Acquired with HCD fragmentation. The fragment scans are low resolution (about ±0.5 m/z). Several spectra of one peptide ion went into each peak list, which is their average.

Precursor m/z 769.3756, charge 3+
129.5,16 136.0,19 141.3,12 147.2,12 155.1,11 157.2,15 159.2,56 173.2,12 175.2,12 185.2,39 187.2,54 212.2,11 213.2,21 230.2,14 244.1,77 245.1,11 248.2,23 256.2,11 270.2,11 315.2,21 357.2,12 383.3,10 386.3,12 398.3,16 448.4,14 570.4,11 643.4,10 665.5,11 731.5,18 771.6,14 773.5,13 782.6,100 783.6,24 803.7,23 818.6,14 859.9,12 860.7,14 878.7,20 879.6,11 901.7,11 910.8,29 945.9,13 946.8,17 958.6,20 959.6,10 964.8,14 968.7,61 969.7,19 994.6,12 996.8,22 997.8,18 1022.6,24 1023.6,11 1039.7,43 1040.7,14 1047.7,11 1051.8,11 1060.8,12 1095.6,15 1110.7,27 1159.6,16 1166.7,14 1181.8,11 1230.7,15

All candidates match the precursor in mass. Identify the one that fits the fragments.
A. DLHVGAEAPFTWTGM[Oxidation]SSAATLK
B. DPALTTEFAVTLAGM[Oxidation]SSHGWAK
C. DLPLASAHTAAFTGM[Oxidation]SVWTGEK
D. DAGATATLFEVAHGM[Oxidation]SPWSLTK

D. Tally of matched b and y ions: 4 for A, 6 for B, 4 for C and 19 for D.

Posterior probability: 0.99
What each peak is: {"y1": 147.2, "W immonium": 159.2, "b2": 187.2, "y2-H2O": 230.2, "b3": 244.1, "y2": 248.2, "b4": 315.2, "b5-H2O": 398.3, "y4": 448.4, "b7-H2O": 570.4, "y12 2+": 665.5, "y6": 731.5, "y14 2+": 803.7, "y7": 818.6, "y15 2+": 859.9, "y16-H2O 2+": 901.7, "y16 2+": 910.8, "y17 2+": 945.9, "y18 2+": 996.8, "y9": 1022.6, "y9 isotope": 1023.6, "y20 2+": 1060.8, "y10": 1159.6, "y11": 1230.7}